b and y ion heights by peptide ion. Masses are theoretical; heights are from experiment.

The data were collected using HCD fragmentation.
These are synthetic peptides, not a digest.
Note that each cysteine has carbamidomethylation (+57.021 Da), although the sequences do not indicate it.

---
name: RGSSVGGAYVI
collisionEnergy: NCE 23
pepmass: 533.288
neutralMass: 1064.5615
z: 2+
data:
  132.102: 13  # y1
  231.170: 19  # y2
  301.156: 1  # b7++
  301.162: 1  # b3
  336.675: 10  # b8++
  388.194: 1  # b4
  394.234: 2  # y3
  418.206: 36  # b9++
  465.271: 1  # y4
  467.741: 25  # b10++
  487.262: 2  # b5
  544.284: 1  # b6
  579.314: 1  # y6
  601.305: 2  # b7
  672.342: 39  # b8
  835.406: 100  # b9
  934.474: 30  # b10

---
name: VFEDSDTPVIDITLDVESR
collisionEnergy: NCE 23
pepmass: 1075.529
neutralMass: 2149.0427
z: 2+
data:
  175.119: 3  # y1
  247.144: 8  # b2
  262.151: 10  # y2
  376.187: 5  # b3
  391.194: 19  # y3
  490.262: 12  # y4
  491.214: 9  # b4
  578.246: 6  # b5
  605.289: 22  # y5
  678.872: 5  # y12++
  693.273: 21  # b6
  718.373: 13  # y6
  729.396: 2  # y13++
  794.320: 65  # b7
  819.421: 39  # y7
  932.505: 11  # y8
  952.460: 19  # y17++
  990.441: 20  # b9
  1047.532: 45  # y9
  1103.526: 22  # b10
  1160.616: 22  # y10
  1218.552: 7  # b11
  1259.684: 2  # y11
  1331.637: 11  # b12
  1356.737: 100  # y12
  1457.785: 13  # y13
  1572.812: 5  # y14

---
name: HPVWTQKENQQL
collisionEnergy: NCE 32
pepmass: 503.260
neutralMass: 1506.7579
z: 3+
data:
  132.102: 100  # y1
  235.119: 52  # b2
  260.637: 10  # b4++
  334.187: 30  # b3
  494.757: 22  # y8++
  520.267: 32  # b4
  560.780: 46  # b9++
  621.314: 15  # b5
  624.810: 13  # b10++
  749.373: 37  # b6

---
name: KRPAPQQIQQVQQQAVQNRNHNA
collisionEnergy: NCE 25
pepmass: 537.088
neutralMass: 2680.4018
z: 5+
data:
  204.098: 1  # y2
  285.203: 1  # b2
  307.187: 1  # b8+++
  339.706: 2  # b6++
  349.873: 8  # b9+++
  384.527: 1  # y10+++
  392.560: 12  # b10+++
  403.735: 9  # b7++
  425.582: 10  # b11+++
  427.205: 6  # y7++
  427.213: 6  # y11+++
  460.277: 17  # b8++
  468.269: 2  # b12+++
  469.899: 6  # y12+++
  476.739: 10  # y8++
  502.922: 3  # y13+++
  510.955: 5  # b13+++
  512.258: 29  # y9++
  524.307: 37  # b9++
  553.641: 4  # b14+++
  576.287: 32  # y10++
  588.336: 100  # b10++
  637.870: 48  # b11++
  640.316: 55  # y11++
  701.899: 15  # b12++
  704.345: 46  # y12++
  753.880: 6  # y13++
  765.929: 3  # b13++
  806.463: 2  # b7
  817.909: 2  # y14++
  853.402: 2  # y7